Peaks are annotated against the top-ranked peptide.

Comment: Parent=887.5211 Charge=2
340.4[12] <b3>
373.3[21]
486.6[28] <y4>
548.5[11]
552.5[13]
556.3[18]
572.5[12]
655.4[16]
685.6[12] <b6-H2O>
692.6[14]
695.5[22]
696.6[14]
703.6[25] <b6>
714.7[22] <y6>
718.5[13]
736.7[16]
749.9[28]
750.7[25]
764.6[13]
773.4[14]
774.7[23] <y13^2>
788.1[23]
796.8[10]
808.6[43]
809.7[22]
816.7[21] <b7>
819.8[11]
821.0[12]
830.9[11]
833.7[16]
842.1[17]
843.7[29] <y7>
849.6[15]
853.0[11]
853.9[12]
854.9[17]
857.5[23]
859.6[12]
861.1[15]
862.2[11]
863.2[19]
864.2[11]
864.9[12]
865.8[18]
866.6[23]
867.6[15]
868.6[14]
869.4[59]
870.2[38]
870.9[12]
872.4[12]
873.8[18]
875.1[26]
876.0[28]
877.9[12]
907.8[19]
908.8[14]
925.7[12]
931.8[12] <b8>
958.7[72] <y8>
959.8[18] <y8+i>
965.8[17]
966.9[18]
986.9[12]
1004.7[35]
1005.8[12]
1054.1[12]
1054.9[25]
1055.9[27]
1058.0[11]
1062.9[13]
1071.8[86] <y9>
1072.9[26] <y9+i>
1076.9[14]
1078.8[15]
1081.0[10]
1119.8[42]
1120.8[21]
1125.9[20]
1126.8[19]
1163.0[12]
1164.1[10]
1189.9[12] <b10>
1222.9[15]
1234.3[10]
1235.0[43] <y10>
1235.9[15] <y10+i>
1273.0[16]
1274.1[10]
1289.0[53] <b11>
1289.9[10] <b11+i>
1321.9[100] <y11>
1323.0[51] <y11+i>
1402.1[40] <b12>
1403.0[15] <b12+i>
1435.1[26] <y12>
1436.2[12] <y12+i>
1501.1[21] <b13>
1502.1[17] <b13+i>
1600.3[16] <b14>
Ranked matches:
- LLLISYLDEEVLVVR, 99%
Explained intensity: 39%
Bonds covered: 13 of 14
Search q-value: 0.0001
Precursor neutral mass: 1773.028 Da
Order taken from the database: none

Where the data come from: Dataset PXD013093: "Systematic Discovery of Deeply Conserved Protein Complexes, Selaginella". This one is from Selaginella moellendorffii. Recorded for this sample: run type: fraction series; material: green tissue; extract: native protein extract, size exclusion chromatography; fraction: SEC fraction 20. The protein sample was treated with trypsin for digestion. Instrument: Orbitrap Fusion Lumos. The fragment scans are low resolution (about ±0.5 m/z).